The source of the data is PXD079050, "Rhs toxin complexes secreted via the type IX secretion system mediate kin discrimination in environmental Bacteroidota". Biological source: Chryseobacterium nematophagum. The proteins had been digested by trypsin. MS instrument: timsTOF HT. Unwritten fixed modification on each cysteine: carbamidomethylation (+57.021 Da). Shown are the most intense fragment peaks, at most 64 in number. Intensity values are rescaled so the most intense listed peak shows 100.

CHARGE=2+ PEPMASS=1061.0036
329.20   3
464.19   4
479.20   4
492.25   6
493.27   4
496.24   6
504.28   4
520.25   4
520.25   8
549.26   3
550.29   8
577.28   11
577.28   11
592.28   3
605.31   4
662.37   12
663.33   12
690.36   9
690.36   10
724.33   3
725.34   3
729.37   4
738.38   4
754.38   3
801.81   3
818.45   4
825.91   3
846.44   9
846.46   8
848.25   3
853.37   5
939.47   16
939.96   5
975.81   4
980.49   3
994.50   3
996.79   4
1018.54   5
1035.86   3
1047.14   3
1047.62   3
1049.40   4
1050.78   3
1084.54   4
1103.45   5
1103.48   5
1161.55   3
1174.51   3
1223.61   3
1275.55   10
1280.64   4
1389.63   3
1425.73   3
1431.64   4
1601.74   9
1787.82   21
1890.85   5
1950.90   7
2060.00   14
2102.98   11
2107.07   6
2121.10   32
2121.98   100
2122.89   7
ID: IGYWGIGVTASYENNFDSK (confidence 99%)
Modifications: none | Molecular formula: C97H137N23O31 | Monoisotopic mass: 2119.9851 Da | Explained intensity: 29% | Precursor neutral mass: 2119.993 Da | Stretches of unproven order: I1-G2, G7-V8, S11-Y12, F16-K19
What each peak is:
464.19 → int. GYWG
496.24 → y4
520.25 → b4
577.28 → b5
592.28 → y5-H2O
662.37 → a6
690.36 → b6
724.33 → y6
729.37 → b7-H2O
818.45 → a8
846.44 → b8
853.37 → y7
1018.54 → b10
1103.45 → y9
1174.51 → y10
1275.55 → y11
1431.64 → y13
1601.74 → y15
1787.82 → y16
1950.90 → y17